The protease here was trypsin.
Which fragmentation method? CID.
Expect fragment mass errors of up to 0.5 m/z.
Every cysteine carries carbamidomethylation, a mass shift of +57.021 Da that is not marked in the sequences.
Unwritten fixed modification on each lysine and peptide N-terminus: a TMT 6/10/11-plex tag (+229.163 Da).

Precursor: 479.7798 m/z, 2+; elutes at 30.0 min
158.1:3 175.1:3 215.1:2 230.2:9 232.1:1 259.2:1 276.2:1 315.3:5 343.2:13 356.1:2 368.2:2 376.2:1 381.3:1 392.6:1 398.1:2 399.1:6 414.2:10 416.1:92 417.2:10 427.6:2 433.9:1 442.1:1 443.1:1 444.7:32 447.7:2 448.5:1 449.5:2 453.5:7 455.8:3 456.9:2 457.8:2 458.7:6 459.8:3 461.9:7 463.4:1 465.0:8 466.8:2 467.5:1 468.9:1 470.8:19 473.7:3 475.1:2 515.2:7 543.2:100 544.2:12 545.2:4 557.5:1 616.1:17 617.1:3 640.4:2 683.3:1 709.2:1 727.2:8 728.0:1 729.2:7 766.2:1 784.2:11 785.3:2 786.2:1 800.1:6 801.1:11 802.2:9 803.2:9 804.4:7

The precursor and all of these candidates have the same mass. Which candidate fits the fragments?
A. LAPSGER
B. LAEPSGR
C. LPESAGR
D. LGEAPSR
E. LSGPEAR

The peptide is LAEPSGR (B). Matches among the b and y ions: 7 for A, 11 for B, 6 for C, 4 for D and 4 for E.

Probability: 99%
Explained peaks: 543.2 b3 | 416.1 y4 | 470.8 parent-H2O²⁺ | 616.1 y6 | 343.2 b1 | 544.2 b3 13C | 784.2 b6 | 414.2 b2 | 417.2 y4 13C | 727.2 b5 | 515.2 a3 | 399.1 y4-NH3 | 315.3 a1 | 175.1 y1 | 617.1 y6 13C | 158.1 y1-NH3 | 640.4 b4 | 785.3 b6 13C | 728.0 b5 13C